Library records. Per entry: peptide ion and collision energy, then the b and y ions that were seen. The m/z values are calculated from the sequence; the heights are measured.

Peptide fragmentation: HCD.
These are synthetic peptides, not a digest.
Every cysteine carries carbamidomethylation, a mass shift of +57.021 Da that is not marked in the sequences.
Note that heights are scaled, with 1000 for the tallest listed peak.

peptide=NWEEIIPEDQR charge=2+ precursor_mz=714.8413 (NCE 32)
picco 175.1190: 273 [y1]
picco 301.1295: 521 [b2]
picco 303.1775: 632 [y2]
picco 322.6536: 28 [y5++]
picco 418.2045: 79 [y3]
picco 430.1721: 288 [b3]
picco 547.2471: 42 [y4]
picco 559.2147: 299 [b4]
picco 644.2998: 1000 [y5]
picco 672.2988: 124 [b5]
picco 757.3839: 455 [y6]
picco 785.3828: 16 [b6]
picco 870.4680: 253 [y7]
picco 882.4356: 3 [b7]
picco 999.5106: 399 [y8]
picco 1126.5051: 20 [b9]
picco 1128.5531: 446 [y9]

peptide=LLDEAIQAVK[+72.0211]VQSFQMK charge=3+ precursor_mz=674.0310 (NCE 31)
picco 147.1128: 394 [y1]
picco 227.1754: 392 [b2]
picco 278.1533: 358 [y2]
picco 342.2024: 188 [b3]
picco 384.6891: 7 [y6++]
picco 406.2119: 215 [y3]
picco 434.2233: 47 [y7++]
picco 471.2449: 149 [b4]
picco 534.2813: 89 [y8++]
picco 542.2820: 557 [b5]
picco 553.2803: 340 [y4]
picco 577.3268: 5 [b10++]
picco 583.8156: 50 [y9++]
picco 619.3341: 14 [y10++]
picco 640.3123: 787 [y5]
picco 655.3661: 364 [b6]
picco 683.3634: 18 [y11++]
picco 734.4063: 43 [b13++]
picco 768.3709: 987 [y6]
picco 783.4247: 265 [b7]
picco 854.4618: 480 [b8]
picco 867.4393: 1000 [y7]
picco 953.5302: 341 [b9]
picco 1067.5554: 610 [y8]
picco 1153.6464: 132 [b10]
picco 1166.6238: 177 [y9]
picco 1237.6609: 148 [y10]
picco 1252.7147: 24 [b11]
picco 1365.7195: 107 [y11]
picco 1467.8053: 6 [b13]
picco 1478.8036: 7 [y12]

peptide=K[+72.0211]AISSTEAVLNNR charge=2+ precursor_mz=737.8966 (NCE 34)
picco 175.1190: 129 [y1]
picco 272.1605: 588 [b2]
picco 289.1619: 40 [y2]
picco 385.2445: 417 [b3]
picco 403.2048: 126 [y3]
picco 472.2766: 32 [b4]
picco 516.2889: 212 [y4]
picco 615.3573: 114 [y5]
picco 686.3944: 208 [y6]
picco 815.4370: 151 [y7]
picco 860.4360: 89 [b8]
picco 916.4847: 205 [y8]
picco 1003.5167: 406 [y9]
picco 1090.5487: 1000 [y10]
picco 1203.6328: 582 [y11]
picco 1274.6699: 181 [y12]